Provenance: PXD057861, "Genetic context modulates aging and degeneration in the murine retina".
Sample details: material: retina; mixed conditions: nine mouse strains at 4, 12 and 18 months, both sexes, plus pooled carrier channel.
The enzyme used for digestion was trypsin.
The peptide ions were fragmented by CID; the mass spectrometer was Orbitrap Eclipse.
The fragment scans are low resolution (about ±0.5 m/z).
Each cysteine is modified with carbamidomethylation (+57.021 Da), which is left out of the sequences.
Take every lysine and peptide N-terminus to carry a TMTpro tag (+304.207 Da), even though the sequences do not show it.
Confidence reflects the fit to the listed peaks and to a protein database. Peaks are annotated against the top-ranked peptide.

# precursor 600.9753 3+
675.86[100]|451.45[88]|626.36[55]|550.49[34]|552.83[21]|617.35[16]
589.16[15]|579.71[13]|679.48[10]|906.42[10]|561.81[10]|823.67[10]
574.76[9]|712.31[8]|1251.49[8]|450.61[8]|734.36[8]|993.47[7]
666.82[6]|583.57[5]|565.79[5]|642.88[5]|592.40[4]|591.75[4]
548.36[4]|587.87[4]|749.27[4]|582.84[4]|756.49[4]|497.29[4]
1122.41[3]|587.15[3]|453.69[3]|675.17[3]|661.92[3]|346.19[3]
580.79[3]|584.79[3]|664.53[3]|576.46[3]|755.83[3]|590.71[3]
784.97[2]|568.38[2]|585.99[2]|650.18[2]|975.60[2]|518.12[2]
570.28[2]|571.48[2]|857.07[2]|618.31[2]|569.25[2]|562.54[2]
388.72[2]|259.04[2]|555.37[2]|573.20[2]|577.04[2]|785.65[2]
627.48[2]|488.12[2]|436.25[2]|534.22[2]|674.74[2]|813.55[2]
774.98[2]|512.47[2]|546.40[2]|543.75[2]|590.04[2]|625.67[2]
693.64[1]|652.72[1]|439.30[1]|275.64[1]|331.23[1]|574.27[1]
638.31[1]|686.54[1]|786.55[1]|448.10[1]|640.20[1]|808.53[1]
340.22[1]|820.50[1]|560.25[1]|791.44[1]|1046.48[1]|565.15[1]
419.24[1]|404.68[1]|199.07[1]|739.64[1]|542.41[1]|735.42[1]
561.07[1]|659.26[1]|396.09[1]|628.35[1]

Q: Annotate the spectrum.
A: 451.45 is y1 | 453.69 is b6²⁺ | 548.36 is b2 | 550.49 is y2 | 552.83 is b8-H2O²⁺ | 561.81 is b8²⁺ | 617.35 is b9-H2O²⁺ | 626.36 is b9²⁺ | 666.82 is b10-H2O²⁺ | 675.86 is b10²⁺ | 679.48 is y3 | 734.36 is b4 | 735.42 is b4 13C | 906.42 is b6 | 993.47 is b7 | 1122.41 is b8 | 1251.49 is b9

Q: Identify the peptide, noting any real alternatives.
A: NEGEGDSEEVK, probability 99%

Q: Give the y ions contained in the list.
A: y1, y2 and y3.

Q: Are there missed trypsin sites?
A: None were missed.

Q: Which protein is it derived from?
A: CAAX prenyl protease 1 homolog (Zmpste24, Q80W54), residues 304 to 314.